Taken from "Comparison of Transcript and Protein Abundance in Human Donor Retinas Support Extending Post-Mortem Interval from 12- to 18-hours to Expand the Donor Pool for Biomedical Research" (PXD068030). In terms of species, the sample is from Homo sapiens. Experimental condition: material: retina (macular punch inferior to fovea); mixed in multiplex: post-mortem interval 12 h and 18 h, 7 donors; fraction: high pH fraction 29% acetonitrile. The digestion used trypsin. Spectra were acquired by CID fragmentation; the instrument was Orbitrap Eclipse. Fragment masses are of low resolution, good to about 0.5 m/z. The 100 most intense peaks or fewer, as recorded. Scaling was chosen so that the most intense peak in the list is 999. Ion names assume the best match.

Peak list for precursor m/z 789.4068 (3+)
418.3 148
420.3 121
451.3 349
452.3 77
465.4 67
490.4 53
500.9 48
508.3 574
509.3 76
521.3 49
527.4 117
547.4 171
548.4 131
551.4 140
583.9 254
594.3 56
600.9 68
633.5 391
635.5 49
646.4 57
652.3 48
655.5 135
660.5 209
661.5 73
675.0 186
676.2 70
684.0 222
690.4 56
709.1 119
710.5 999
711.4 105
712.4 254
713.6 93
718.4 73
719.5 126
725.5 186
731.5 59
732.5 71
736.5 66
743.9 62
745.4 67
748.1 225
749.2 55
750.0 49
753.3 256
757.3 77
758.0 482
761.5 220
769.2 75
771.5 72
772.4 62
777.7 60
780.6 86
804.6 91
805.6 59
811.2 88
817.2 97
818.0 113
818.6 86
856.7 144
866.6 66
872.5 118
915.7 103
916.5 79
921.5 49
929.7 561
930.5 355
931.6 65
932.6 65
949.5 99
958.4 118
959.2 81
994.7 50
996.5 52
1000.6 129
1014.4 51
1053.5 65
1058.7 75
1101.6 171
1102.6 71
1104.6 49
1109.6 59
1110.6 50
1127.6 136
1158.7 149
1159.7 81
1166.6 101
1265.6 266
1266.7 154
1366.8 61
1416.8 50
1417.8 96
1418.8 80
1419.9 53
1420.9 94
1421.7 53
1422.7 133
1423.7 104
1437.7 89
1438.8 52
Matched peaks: 451.3 [y1]; 508.3 [y2]; 655.5 [y3]; 712.4 [y4]; 872.5 [y5]; 1000.6 [y7]; 1101.6 [y8]; 551.4 [y8++]; 600.9 [y9++]; 547.4 [b4]; 718.4 [b7]; 996.5 [b9]; 1053.5 [b10]; 527.4 [b10++]; 1166.6 [b11]; 583.9 [b11++]; 1265.6 [b12]; 633.5 [b12++]; 1366.8 [b13]; 684.0 [b13++]; 1437.7 [b14]; 719.5 [b14++]; 748.1 [b15++]; 856.7 [b17++]; 675.0 [b13-H2O++]; 710.5 [b14-H2O++]; 949.5 [b19-H2O++]; 690.4 [a7]; 929.7 [b18++ or y6]; 452.3 [y1 M+1]; 509.3 [y2 M+1]; 713.6 [y4 M+1]; 1102.6 [y8 M+1]; 1266.7 [b12 M+1]; 1438.8 [b14 M+1]
Candidate: [TMTpro]-AGGGGGGDYGLVTAGC[Carbamidomethyl]GFGK[TMTpro]
Match probability: 99%
Lower-ranked matches: n/a
Elemental formula: C90[13C]14H162N24[15N]4O32S
Theoretical neutral mass: 2365.1982 Da
Mass error: +0.2 ppm
Share of listed intensity explained: 52%
Cleavages seen: 13 of 19
From protein: Protein phosphatase PTC7 homolog (PPTC7, Q8NI37)
Location: 26-45
Taxon: Homo sapiens
Stretches of unproven order: A1-G4, D8-Y9